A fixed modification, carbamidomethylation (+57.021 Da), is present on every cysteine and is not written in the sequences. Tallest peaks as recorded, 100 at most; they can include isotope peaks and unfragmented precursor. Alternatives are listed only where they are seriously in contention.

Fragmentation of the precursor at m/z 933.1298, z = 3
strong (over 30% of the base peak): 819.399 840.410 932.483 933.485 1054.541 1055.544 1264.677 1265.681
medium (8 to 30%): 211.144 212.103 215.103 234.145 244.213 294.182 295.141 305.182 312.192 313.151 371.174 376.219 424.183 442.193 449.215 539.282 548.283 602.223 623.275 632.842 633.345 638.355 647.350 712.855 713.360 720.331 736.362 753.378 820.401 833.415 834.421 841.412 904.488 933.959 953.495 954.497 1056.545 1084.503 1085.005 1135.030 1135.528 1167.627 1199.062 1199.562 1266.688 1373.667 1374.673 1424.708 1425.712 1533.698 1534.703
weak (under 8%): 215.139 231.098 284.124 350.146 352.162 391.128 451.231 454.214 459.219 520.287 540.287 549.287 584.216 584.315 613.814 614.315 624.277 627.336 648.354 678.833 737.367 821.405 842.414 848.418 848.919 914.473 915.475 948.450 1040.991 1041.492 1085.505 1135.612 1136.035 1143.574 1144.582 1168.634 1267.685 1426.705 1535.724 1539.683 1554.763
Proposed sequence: VPHDVVGDIPNTECPITISDVYAASK
Certainty: 0.99
Mods: only the fixed ones
Molecular formula: C122H193N31O42S
Theoretical neutral mass: 2796.3640 Da
Error: +1.3 ppm
Intensity explained: 69%
Bonds covered: 17 of 25
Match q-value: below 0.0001
Source protein: Threonine dehydratase, putative (EHI_126080, C4LVZ3)
Location: 13-38
Organism: Entamoeba histolytica
Observed mass: 2796.368 Da
Residues the ladder does not order: V1-D4, G7-D8, I9-N11, T12-E13, S25-K26
Matched peaks: 1264.677 [y12]; 1054.541 [y10]; 1265.681 [y12 isotope]; 840.410 [y8]; 819.399 [b8]; 1055.544 [y10 isotope]; 953.495 [y9]; 212.103 [internal PN]; 820.401 [b8 isotope]; 1266.688 [y12 2nd isotope]; 1424.708 [y13]; 295.141 [internal PNT-H2O]; 548.283 [b5]; 442.193 [internal PNTE]; 841.412 [y8 isotope]; 1425.712 [y13 isotope]; 539.282 [y5]; 313.151 [internal PNT]; 647.350 [b6]; 449.215 [b4]; 1373.667 [b13]; 211.144 [internal IP]; 376.219 [y4]; 753.378 [y7]; 1167.627 [y11]; 234.145 [y2]; 312.192 [internal PIT]; 215.103 [internal DV]; 954.497 [y9 isotope]; 712.855 [y13++]; 294.182 [internal PIT-H2O]; 1533.698 [b14]; 1534.703 [b14 isotope]; 371.174 [internal CPI]; 305.182 [y3]; 602.223 [internal PNTEC]; 1056.545 [y10 2nd isotope]; 1374.673 [b13 isotope]; 632.842 [y12++]; 713.360 [y13++ isotope]; 638.355 [y6]; 633.345 [y12++ isotope]; 1426.705 [y13 2nd isotope]; 1143.574 [b11]; 821.405 [b8 2nd isotope]; 549.287 [b5 isotope]; 1267.685 [y12 3rd isotope]; 350.146 [internal PHD]; 914.473 [b9-H2O]; 627.336 [internal PITISD]; 1144.582 [b11 isotope]; 614.315 [b12-H2O++ isotope]; 648.354 [b6 isotope]; 1168.634 [y11 isotope]; 520.287 [a5]; 352.162 [internal HDV]; 391.128 [internal TEC]; 842.414 [y8 2nd isotope]; 231.098 [internal TE]; 613.814 [b12-H2O++]; 215.139 [internal IT]; 584.315 [y11++]; 915.475 [b9-H2O isotope]; 540.287 [y5 isotope]; 451.231 [internal HDVV]

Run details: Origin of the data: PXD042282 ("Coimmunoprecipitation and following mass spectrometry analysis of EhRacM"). Source organism: Entamoeba histolytica HM-1:IMSS. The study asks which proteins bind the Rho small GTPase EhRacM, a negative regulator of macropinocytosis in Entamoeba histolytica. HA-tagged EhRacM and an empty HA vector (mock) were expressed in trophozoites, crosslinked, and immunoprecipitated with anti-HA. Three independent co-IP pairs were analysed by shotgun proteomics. Sample details: strain: HM-1:IMSS; material: trophozoites; genotype: HA-EhRacM overexpression; treatment: DSP crosslinking; medium: BIS medium; extract: anti-HA co-immunoprecipitation eluate. Protein cleavage by trypsin. MS/MS acquired on Orbitrap Fusion Lumos.